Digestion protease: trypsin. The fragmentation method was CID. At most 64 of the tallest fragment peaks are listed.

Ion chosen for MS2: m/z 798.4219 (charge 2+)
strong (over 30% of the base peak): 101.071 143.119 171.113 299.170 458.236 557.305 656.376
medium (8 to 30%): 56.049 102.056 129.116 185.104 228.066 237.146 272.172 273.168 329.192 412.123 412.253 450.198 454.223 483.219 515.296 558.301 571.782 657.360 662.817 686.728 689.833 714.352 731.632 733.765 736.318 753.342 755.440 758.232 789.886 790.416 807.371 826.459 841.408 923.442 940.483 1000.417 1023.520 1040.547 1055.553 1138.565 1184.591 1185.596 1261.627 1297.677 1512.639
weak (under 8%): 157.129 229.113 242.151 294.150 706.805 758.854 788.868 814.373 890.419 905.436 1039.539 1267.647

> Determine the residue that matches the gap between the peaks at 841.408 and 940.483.
With a residue mass of 99.068, valine (V) matches the gap of 99.075.

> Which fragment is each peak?
immonium Q 101.071
immonium E 102.056
a2 143.119
b2 171.113
int LQ 242.151
y2 272.172
b3 299.170
y3 329.192
b4 412.253
y4 458.236
y5 557.305
y6 656.376
b7-NH3 753.342
y7 755.440
b8 841.408
b9-NH3 923.442
b9 940.483
b10 1039.539
b10 M+1 1040.547
y10 1055.553
y11 1184.591
y11 M+1 1185.596
b12 1267.647
y12 1297.677

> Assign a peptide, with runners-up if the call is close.
1) GLQLEDNAVVVEGPR, 0.99

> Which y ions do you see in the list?
y2, y3, y4, y5, y6, y7, y10, y11 and y12.